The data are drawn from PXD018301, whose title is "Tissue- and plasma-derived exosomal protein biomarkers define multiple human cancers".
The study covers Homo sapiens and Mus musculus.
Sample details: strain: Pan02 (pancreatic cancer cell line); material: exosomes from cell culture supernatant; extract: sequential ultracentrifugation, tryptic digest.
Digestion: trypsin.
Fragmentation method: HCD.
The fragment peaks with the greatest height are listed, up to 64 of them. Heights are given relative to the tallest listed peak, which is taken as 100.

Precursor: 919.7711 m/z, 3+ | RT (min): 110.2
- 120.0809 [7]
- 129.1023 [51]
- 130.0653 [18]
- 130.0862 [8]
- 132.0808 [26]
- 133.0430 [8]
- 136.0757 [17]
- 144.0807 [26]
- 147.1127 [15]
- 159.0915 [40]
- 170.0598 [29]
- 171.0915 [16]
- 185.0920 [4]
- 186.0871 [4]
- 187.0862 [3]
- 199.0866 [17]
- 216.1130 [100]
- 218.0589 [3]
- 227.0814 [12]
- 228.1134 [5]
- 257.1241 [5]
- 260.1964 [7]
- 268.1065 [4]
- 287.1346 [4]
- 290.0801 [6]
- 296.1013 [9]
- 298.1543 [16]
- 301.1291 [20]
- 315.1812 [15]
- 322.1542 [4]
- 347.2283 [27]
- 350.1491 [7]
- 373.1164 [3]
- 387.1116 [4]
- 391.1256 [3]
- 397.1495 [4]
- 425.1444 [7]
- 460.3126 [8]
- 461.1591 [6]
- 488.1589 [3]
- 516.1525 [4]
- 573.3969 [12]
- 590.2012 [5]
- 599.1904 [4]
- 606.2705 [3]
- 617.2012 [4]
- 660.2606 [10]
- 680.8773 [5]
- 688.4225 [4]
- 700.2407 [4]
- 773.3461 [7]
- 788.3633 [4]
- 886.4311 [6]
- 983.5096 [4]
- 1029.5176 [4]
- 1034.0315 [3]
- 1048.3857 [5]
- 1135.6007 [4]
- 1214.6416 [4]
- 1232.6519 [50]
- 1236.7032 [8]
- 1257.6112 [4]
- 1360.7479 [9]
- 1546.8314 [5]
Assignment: [Carbamidomethyl]-WGC[Carbamidomethyl]ETTGQAYWKPSSSWDLISLK
Probability: 75%
Competing matches: WGC[Carbamidomethyl]E[Carbamidomethyl]TTGQAYWKPSSSWDLISLK 5%; something else 20%
The peaks do not settle the modification site.
Observed mass: 2756.291 Da
Fragment ions, assuming the first: [(129.1023, "y1-H2O"), (130.0862, "y1-NH3"), (133.0430, "imm(C(cam))"), (136.0757, "imm(Y)"), (147.1127, "y1"), (159.0915, "imm(W)"), (185.0920, "PS internal"), (186.0871, "GQ internal"), (216.1130, "a1"), (218.0589, "GC[Carbamidomethyl] internal"), (257.1241, "GQA internal"), (260.1964, "y2"), (287.1346, "TGQ internal"), (290.0801, "C[Carbamidomethyl]E internal"), (301.1291, "b2"), (315.1812, "WK internal"), (322.1542, "YW-CO internal"), (347.2283, "y3"), (350.1491, "YW internal"), (373.1164, "C[Carbamidomethyl]ET-H2O internal"), (391.1256, "C[Carbamidomethyl]ET internal"), (460.3126, "y4"), (461.1591, "b3"), (573.3969, "y5"), (590.2012, "b4"), (660.2606, "PSSSWD internal"), (680.8773, "y12++"), (688.4225, "y6"), (983.5096, "y17++"), (1034.0315, "y18++"), (1135.6007, "y10"), (1214.6416, "y11-H2O"), (1232.6519, "y11"), (1257.6112, "y22++"), (1360.7479, "y12"), (1546.8314, "y13")]